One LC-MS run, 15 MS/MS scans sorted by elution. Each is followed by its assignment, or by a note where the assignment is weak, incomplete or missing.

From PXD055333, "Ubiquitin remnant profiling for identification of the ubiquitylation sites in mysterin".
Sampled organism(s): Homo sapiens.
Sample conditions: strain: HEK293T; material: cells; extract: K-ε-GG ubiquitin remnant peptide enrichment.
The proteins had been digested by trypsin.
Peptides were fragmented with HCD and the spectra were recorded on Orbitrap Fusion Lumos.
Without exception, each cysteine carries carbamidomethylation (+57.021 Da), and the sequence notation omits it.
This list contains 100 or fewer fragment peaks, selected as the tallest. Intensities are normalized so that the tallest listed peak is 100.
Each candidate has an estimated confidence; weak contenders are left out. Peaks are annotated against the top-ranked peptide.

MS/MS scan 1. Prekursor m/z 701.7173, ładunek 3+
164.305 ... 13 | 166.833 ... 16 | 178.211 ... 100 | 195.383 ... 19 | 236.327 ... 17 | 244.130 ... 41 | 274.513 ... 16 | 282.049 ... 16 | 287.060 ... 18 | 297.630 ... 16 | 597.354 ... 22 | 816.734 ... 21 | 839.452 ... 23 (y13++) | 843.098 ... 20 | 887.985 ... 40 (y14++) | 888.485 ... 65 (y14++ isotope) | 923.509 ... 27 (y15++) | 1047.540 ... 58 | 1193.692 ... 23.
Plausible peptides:
1. KEAPPMEK(+114.04)PEVVKTHLR, probability 30%
2. KEAPPMEKPEVVK(+114.04)THLR, probability 25%
3. other, probability 45%
Positional isomers that this scan does not fully resolve.
Precursor neutral mass: 2102.130 Da

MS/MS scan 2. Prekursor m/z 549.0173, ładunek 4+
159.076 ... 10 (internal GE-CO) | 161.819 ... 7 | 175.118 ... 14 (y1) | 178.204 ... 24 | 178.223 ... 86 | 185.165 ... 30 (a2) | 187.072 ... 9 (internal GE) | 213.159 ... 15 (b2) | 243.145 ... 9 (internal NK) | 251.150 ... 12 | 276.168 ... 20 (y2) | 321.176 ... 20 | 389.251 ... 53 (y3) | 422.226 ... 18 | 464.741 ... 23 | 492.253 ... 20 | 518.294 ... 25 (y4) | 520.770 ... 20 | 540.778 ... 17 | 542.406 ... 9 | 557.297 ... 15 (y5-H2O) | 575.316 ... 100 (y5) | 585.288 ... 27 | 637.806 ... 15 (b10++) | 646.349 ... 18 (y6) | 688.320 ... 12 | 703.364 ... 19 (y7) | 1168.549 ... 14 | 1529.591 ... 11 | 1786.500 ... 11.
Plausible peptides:
1. IVK(+114.04)MNKSEDDESGAGELTR, probability 55%
2. IVKMNK(+114.04)SEDDESGAGELTR, probability 45%
Positional isomers that this scan does not fully resolve.
Precursor neutral mass: 2192.040 Da

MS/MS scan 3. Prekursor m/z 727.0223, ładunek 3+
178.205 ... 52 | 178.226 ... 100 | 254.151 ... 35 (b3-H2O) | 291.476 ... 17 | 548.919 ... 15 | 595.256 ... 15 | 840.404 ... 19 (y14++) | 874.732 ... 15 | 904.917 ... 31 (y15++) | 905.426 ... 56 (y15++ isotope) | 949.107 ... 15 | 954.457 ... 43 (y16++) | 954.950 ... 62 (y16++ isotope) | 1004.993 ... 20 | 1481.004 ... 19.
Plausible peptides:
1. ATVVESSEK(+114.04)AYSEAHEISK, probability 45%
2. ATVVESSEKAYSEAHEISK(+114.04), probability 15%
3. other, probability 40%
Positional isomers that this scan does not fully resolve.
Precursor neutral mass: 2178.045 Da

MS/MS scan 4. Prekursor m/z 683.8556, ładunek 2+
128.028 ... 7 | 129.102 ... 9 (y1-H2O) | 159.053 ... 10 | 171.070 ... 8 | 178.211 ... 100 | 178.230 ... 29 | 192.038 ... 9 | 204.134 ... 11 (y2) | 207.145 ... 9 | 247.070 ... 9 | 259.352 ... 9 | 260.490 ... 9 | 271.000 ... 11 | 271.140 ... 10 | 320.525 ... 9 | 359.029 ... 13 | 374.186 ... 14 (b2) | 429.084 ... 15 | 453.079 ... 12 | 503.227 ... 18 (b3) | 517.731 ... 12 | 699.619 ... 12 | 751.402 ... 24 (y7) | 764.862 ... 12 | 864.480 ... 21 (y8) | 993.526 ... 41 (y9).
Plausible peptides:
1. MK(+114.04)EIAEAYLGK, probability 90%
Precursor neutral mass: 1365.697 Da
Residues the ladder does not order: M1-K2, A5-L9, G10-K11

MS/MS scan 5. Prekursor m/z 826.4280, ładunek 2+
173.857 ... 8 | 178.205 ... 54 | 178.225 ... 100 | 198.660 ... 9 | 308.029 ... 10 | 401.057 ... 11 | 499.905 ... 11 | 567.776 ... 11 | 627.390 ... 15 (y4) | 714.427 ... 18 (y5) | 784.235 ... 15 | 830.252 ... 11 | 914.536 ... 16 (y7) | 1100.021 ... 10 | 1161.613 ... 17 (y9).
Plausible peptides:
1. LFTESCSISPK(+114.04)LR, probability 90%
Precursor neutral mass: 1650.841 Da
Residues the ladder does not order: L1-E4, S5-C6, S7-I8, P10-R13

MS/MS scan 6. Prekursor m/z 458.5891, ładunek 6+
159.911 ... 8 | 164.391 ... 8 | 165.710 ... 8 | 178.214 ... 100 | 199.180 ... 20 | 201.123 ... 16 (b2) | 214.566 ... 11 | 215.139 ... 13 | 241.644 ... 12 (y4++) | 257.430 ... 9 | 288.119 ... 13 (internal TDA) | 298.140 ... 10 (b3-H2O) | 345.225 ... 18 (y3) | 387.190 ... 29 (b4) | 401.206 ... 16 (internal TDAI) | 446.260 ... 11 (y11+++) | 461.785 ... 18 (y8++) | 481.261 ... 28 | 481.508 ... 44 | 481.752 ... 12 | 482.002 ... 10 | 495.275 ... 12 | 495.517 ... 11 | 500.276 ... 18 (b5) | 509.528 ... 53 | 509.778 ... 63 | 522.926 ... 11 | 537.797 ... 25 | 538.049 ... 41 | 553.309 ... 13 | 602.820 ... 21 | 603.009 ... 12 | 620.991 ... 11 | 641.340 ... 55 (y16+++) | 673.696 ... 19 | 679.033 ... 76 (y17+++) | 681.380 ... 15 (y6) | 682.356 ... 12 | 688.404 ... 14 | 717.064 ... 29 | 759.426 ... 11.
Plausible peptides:
1. VTDAIVLLDREQGGK(+114.04)DKLQAHGIR, probability 80%
2. VTDAIVLLDREQGGKDK(+114.04)LQAHGIR, probability 10%
Positional isomers that this scan does not fully resolve.
Precursor neutral mass: 2745.491 Da

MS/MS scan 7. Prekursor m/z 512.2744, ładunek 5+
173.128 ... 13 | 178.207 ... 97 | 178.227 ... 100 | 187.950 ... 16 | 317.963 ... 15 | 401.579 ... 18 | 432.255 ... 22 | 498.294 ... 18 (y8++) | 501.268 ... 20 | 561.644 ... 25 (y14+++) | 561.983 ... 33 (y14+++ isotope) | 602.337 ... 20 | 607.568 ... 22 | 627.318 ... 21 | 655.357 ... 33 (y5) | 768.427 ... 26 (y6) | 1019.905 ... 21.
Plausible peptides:
1. LK(+114.04)EENFFGPKEEVKLETHIR, probability 20%
2. LKEENFFGPK(+114.04)EEVKLETHIR, probability 20%
3. LKEENFFGPKEEVK(+114.04)LETHIR, probability 20%
4. other, probability 40%
Positional isomers that this scan does not fully resolve.
Precursor neutral mass: 2556.336 Da

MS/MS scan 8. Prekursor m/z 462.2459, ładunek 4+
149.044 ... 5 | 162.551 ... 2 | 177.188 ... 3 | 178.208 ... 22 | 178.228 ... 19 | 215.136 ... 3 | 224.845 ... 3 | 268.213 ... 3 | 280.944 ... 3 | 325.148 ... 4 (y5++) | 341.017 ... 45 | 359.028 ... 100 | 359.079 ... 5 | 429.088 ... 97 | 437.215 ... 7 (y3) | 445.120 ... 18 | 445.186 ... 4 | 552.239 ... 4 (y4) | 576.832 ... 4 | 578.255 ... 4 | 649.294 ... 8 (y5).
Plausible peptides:
1. QEK(+114.04)RPLFLAPDFDR, probability 60%
2. other, probability 40%
Precursor neutral mass: 1844.954 Da

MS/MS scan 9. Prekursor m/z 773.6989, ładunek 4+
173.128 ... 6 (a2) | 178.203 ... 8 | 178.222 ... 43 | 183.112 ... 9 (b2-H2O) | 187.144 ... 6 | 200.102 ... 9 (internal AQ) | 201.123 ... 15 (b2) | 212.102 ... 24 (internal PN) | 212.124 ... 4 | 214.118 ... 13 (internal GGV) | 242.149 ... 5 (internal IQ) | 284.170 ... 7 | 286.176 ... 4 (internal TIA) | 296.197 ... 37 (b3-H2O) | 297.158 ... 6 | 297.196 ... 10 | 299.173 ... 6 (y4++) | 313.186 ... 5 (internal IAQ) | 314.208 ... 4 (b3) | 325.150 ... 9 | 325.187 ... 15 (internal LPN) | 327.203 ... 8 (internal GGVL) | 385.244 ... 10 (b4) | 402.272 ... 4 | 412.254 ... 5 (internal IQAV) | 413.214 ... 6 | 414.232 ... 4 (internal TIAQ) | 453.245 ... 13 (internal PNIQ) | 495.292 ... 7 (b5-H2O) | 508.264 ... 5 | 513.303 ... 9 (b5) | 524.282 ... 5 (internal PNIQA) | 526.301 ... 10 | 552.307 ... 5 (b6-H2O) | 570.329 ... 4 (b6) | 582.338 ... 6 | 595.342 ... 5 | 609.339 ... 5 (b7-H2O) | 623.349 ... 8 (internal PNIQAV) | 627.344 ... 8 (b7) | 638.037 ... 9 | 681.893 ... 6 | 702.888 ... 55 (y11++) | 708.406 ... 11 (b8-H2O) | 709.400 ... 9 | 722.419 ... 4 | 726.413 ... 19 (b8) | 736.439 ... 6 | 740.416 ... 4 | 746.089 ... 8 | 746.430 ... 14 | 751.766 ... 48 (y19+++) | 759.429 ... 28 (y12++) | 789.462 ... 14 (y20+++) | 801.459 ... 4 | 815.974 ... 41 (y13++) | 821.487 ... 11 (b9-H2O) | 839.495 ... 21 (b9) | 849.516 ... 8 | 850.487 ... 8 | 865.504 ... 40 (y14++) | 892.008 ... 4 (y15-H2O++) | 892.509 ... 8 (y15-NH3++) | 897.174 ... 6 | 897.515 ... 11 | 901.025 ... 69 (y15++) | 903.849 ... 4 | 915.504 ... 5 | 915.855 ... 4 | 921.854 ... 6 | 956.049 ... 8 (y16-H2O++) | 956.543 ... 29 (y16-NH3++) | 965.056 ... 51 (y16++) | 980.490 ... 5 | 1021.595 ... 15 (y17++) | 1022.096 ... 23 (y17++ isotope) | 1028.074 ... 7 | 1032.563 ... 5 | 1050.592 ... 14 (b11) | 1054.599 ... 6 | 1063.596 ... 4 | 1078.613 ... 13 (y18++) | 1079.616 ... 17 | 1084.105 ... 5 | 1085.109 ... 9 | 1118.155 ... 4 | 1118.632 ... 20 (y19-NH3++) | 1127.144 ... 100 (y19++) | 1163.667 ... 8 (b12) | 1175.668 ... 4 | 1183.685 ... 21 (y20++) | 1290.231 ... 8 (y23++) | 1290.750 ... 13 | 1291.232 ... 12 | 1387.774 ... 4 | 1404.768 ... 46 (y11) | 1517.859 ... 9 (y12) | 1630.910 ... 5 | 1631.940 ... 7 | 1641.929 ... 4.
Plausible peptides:
1. VTIAQGGVLPNIQAVLLPKKTESHHK(+114.04)AK, probability 55%
2. VTIAQGGVLPNIQAVLLPK(+114.04)KTESHHKAK, probability 15%
3. VTIAQGGVLPNIQAVLLPKKTESHHKAK(+114.04), probability 15%
4. VTIAQGGVLPNIQAVLLPKK(+114.04)TESHHKAK, probability 10%
Positional isomers that this scan does not fully resolve.
Precursor neutral mass: 3090.766 Da

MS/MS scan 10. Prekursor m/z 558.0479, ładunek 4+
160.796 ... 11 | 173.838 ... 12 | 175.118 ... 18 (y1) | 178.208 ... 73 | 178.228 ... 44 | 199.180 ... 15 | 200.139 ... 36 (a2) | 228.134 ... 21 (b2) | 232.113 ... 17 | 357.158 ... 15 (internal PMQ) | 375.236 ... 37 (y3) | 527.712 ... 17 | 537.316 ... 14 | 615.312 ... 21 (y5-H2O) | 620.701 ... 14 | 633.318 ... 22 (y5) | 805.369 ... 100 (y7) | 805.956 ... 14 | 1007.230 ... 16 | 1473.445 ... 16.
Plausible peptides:
1. NLK(+114.04)PIKPMQFLGDEETVR, probability 50%
2. NLKPIK(+114.04)PMQFLGDEETVR, probability 40%
Positional isomers that this scan does not fully resolve.
Precursor neutral mass: 2228.162 Da

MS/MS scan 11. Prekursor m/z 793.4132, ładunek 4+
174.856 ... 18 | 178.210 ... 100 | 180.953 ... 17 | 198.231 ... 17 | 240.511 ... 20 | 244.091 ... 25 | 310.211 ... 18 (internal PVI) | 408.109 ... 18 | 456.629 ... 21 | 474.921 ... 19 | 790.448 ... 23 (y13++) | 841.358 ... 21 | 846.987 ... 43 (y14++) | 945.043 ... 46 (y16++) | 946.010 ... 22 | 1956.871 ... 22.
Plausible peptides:
1. ESGYAGK(+114.04)ISQM(+15.99)PVILTPLHFDRDPLQK, probability 60%
2. other, probability 40%
Precursor neutral mass: 3169.624 Da

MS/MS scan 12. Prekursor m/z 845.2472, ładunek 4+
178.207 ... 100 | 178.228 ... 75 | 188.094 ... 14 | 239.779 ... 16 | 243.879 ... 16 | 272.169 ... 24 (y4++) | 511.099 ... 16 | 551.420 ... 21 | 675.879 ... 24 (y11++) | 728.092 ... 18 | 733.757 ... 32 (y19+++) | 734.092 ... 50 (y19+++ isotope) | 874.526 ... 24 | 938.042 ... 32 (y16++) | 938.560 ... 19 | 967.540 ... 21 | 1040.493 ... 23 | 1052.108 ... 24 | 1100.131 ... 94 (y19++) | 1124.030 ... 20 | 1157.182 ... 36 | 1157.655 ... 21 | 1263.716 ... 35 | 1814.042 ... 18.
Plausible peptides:
1. LLGGVTIAQGGVLPNIQAVLLPKKTESHK(+114.04)PGK, probability 20%
2. LLGGVTIAQGGVLPNIQAVLLPKKTESHKPGK(+114.04), probability 15%
3. LLGGVTIAQGGVLPNIQAVLLPKK(+114.04)TESHKPGK, probability 15%
4. LLGGVTIAQGGVLPNIQAVLLPK(+114.04)KTESHKPGK, probability 10%
5. other, probability 40%
Positional isomers that this scan does not fully resolve.
Precursor neutral mass: 3376.960 Da

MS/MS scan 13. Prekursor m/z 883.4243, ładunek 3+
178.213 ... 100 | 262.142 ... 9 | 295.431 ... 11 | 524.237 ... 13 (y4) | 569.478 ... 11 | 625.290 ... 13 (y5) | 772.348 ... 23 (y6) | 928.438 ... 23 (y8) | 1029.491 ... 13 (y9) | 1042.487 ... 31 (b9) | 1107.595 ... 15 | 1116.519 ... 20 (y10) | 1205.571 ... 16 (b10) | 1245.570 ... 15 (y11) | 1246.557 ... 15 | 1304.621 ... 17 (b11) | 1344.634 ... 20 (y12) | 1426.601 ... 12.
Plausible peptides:
1. IK(+114.04)WGDAGAEYVVESTGVFTTM(+15.99)EK, probability 90%
Precursor neutral mass: 2647.251 Da
Residues the ladder does not order: I1-E9, G16-V17, T20-K23

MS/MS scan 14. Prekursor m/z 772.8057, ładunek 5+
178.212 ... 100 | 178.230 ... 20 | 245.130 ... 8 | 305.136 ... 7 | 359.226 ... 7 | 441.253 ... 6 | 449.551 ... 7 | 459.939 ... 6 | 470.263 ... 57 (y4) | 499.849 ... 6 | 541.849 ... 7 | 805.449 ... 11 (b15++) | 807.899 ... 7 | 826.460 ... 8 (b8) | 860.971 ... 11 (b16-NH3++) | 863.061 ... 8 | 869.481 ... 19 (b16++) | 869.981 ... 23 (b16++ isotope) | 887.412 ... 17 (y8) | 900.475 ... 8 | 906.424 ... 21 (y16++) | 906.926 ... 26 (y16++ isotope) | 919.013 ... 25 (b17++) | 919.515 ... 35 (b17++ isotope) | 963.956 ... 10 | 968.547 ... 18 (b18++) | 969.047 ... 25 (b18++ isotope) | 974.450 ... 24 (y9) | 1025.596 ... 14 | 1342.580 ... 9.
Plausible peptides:
1. KPLLESGTLGTK(+114.04)GNVQVVIPFLTESYSSSQDPPEK, probability 60%
2. K(+114.04)PLLESGTLGTKGNVQVVIPFLTESYSSSQDPPEK, probability 30%
Positional isomers that this scan does not fully resolve.
Precursor neutral mass: 3858.992 Da

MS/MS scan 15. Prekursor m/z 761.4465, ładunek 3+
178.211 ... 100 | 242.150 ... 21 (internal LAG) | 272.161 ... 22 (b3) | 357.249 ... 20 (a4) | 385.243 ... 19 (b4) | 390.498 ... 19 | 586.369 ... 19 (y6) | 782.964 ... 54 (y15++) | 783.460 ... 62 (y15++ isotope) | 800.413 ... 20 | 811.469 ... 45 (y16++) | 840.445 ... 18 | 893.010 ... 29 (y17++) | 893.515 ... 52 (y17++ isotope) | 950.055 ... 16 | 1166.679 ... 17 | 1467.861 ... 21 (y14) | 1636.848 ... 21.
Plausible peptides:
1. TGILLYGPPGTGK(+114.04)TLLAGVIAR, probability 90%
Precursor neutral mass: 2281.318 Da
Residues the ladder does not order: T1-I3, P9-L16, A17-R22